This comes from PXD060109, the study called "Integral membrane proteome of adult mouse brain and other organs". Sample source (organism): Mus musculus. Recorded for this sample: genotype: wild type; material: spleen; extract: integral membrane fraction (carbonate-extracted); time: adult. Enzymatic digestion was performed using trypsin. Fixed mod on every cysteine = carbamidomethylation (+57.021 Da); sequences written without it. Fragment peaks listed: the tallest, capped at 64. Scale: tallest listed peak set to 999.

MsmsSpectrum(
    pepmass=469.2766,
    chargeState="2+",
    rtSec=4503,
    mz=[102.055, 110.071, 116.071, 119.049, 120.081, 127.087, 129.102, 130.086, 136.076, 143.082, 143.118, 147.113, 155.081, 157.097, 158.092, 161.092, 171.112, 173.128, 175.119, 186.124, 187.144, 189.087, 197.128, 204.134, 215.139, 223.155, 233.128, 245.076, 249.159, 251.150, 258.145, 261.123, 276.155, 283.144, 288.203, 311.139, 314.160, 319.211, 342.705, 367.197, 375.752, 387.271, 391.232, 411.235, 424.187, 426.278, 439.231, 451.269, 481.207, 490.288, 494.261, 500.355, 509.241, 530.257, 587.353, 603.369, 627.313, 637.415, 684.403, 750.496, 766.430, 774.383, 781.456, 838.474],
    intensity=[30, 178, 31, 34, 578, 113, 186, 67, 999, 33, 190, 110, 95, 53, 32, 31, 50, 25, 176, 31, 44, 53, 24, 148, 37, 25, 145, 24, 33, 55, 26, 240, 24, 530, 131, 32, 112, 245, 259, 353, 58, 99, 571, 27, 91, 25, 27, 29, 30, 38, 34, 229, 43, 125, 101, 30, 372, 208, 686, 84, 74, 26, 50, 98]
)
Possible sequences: {"VGPPGLEIR": "99%"}
PTMs: none
Formula: C42H72N12O12
Intensity explained: 28%
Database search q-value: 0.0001
Species: Mus musculus
Order taken from the database: G5-E7
Assignments:
mz,ion
102.055,immonium E
129.102,a(2)
157.097,b(2)
158.092,y(1)-NH3
175.119,y(1)
288.203,y(2)
342.705,y(6)(2+)
391.232,y(7)(2+)
494.261,int(PPGLE)
587.353,y(5)
684.403,y(6)
781.456,y(7)
838.474,y(8)
Looks chimeric with: YFPYYGK, 2+, precursor 469.23. Ions: y(1) 147.113, y(2) 204.134, b(2) 311.139, y(3) 367.197, y(4) 530.257, y(5) 627.313, y(6) 774.383